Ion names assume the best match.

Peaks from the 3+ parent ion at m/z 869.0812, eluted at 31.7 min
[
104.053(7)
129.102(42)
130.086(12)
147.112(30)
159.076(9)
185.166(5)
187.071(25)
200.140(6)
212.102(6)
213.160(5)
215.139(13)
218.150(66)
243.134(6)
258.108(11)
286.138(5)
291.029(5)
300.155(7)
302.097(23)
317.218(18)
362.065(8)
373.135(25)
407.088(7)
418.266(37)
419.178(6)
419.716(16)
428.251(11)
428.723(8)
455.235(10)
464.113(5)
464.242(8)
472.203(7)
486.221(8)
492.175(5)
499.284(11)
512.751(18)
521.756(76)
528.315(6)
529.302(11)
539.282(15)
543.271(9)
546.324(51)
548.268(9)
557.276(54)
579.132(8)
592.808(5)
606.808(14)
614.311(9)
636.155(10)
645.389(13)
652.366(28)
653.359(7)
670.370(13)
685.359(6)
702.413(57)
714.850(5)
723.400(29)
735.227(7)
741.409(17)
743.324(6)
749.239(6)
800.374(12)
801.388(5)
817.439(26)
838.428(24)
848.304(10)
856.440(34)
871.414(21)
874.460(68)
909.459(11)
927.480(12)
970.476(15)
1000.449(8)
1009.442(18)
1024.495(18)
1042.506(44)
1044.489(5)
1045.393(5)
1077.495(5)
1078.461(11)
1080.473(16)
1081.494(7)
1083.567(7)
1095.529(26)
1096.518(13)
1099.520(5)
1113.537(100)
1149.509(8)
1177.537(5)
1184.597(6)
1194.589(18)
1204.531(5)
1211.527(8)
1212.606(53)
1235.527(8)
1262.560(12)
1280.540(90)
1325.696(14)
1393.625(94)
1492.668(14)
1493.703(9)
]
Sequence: unassigned

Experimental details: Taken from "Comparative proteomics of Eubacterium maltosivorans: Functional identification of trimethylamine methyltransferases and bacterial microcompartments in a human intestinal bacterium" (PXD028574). The specimen is from Eubacterium maltosivorans. Recorded for this sample: material: cells; medium: basal medium with 2.5 g/L peptone and 2.5 g/L yeast extract; time: late exponential phase. Protease for the digest: trypsin. Note that the data were acquired on Orbitrap Exploris 480 with HCD fragmentation.